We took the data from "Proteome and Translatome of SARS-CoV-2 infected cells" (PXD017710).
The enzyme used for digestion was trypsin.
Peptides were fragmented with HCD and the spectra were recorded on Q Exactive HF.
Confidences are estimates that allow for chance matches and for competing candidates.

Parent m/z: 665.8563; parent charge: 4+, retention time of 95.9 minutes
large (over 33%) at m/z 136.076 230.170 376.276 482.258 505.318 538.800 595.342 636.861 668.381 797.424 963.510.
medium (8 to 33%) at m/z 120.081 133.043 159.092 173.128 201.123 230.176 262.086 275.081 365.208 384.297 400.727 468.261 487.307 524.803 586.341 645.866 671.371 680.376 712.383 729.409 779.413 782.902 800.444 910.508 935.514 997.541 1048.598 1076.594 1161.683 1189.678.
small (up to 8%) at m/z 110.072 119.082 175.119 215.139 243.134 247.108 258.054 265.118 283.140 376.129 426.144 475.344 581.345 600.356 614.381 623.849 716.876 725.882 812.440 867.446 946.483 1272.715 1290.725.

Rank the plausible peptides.
1. (tmt)-RVEDAYILTC(cam)NVSLEYEK(tmt), probability 99%

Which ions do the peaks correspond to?
imm C(cam) = 133.043, imm Y = 136.076, internal SL-CO = 173.128, internal SL = 201.123, internal LT = 215.139, whole tag = 230.170, internal LE = 243.134, internal TC(cam) = 262.086, internal C(cam)N = 275.081, b4++ = 365.208, internal TC(cam)N = 376.129, y1 = 376.276, b5++ = 400.727, b6++ = 482.258, y2-H2O = 487.307, y2 = 505.318, b7++ = 538.800, b8-H2O++ = 586.341, b8++ = 595.342, b3 = 614.381, b9-H2O++ = 636.861, b9++ = 645.866, y3 = 668.381, b4-NH3 = 712.383, b10-H2O++ = 716.876, b10++ = 725.882, b4 = 729.409, y4-H2O = 779.413, b11++ = 782.902, y4 = 797.424, b5 = 800.444, b13-NH3++ = 867.446, y5 = 910.508, a6 = 935.514, b6-NH3 = 946.483, b6 = 963.510, y6 = 997.541, a7 = 1048.598, b7 = 1076.594, a8 = 1161.683, b8 = 1189.678, b9-H2O = 1272.715, b9 = 1290.725

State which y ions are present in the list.
y1, y2, y3, y4, y5 and y6.

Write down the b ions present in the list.
b3, b4, b5, b6, b7, b8, b9, b10 and b11.